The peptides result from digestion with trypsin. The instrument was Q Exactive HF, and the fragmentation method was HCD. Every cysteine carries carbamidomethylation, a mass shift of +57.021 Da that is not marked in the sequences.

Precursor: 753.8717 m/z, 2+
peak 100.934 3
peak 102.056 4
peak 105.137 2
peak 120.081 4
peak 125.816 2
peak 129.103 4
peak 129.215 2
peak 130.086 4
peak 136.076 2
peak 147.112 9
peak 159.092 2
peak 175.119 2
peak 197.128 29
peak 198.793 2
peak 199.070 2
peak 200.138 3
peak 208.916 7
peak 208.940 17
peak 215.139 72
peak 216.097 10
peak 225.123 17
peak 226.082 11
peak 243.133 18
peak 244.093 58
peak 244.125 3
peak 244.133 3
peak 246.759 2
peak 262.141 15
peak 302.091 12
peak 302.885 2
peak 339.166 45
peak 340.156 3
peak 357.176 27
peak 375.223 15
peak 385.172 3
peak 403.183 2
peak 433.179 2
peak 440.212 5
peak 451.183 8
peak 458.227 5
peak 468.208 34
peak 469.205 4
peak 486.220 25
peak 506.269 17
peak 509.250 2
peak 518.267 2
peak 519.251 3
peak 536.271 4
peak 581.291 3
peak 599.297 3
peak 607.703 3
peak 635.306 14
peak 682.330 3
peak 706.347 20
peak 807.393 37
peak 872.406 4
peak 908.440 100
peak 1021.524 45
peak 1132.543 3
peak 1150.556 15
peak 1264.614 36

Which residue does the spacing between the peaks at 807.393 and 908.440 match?
Gap 101.047: threonine (T), residue mass 101.048.

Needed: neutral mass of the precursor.
Neutral mass: 1505.729 Da; formula: (m/z − 1.00728) × 2.

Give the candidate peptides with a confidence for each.
EINELTTAEMLDK
ID confidence: confident
Also possible: nothing close

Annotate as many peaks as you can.
102.056 = a1, 129.103 = y1-18, 130.086 = y1-17, 147.112 = y1, 215.139 = a2, 216.097 = NE-28 internal, 225.123 = b2-18, 226.082 = NE-18 internal, 243.133 = b2, 244.093 = NE internal, 244.125 = y2-18, 262.141 = y2, 339.166 = b3-18, 340.156 = b3-17, 357.176 = b3, 375.223 = y3, 403.183 = TTAE internal, 433.179 = TAEM internal, 458.227 = a4, 468.208 = b4-18, 486.220 = b4, 506.269 = y4, 581.291 = b5-18, 599.297 = b5, 635.306 = y5, 682.330 = b6-18, 706.347 = y6, 807.393 = y7, 908.440 = y8, 1021.524 = y9, 1132.543 = y10-18, 1150.556 = y10, 1264.614 = y11